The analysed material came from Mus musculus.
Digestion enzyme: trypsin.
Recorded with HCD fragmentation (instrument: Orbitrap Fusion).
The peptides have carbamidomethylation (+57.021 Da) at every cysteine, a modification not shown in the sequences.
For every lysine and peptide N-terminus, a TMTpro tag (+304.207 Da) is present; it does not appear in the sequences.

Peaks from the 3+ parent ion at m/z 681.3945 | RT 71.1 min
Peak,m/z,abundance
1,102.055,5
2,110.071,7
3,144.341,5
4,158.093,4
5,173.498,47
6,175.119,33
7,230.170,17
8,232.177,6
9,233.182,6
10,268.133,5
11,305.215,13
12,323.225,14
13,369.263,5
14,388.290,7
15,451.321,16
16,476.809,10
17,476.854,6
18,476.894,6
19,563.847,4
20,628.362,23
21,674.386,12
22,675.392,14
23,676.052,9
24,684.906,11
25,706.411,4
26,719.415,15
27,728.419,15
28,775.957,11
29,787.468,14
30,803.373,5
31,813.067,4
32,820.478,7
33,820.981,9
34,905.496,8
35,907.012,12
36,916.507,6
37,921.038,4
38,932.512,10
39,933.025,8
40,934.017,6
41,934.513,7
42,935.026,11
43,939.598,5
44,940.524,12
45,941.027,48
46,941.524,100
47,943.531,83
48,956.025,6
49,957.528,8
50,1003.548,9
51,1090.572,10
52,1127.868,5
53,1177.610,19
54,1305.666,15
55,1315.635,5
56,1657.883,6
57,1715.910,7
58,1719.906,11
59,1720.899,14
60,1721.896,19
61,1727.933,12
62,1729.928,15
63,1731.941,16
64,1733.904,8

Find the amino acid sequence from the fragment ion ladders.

The precursor ion at m/z 681.3945 carries charge 3+, so its neutral mass is 2041.162 Da.

y-ion ladder, read starting at the C-terminus, from H2O plus a proton (19.018):
y1 175.119: +156.101 = R
y 674.386: +499.267 = unidentified residues
y 787.468: +113.082 = L/I
y 916.507: +129.039 = E
y 1003.548: +87.041 = S
y 1090.572: +87.024 = S
y 1177.610: +87.038 = S
y 1305.666: +128.056 = Q
Final y -> MH+: 736.50 = K(+304.21) with the terminal +304.21

From these steps alone: KQSSSEL[499.267]R. L is written for L/I.

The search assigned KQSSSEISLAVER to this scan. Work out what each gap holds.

The gap of 499.267 is SLAVE, calculated 499.264.
The peptide's calculated mass is 2041.166 Da.

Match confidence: 99%
Annotated peaks: imm. E (102.055); y1-NH3 (158.093); y1 (175.119); tag ion (305.215); b1++ (369.263); b3++ (476.809); b5++ (563.847); b6++ (628.362); y6 (674.386); precursor-H2O+++ (675.392); b7++ (684.906); b8-H2O++ (719.415); b8++ (728.419); b9-H2O++ (775.957); y7 (787.468); b10++ (820.478); b10++ M+1 (820.981); y8 (916.507); y9 (1003.548); y10 (1090.572); y11 (1177.610); y12 (1305.666)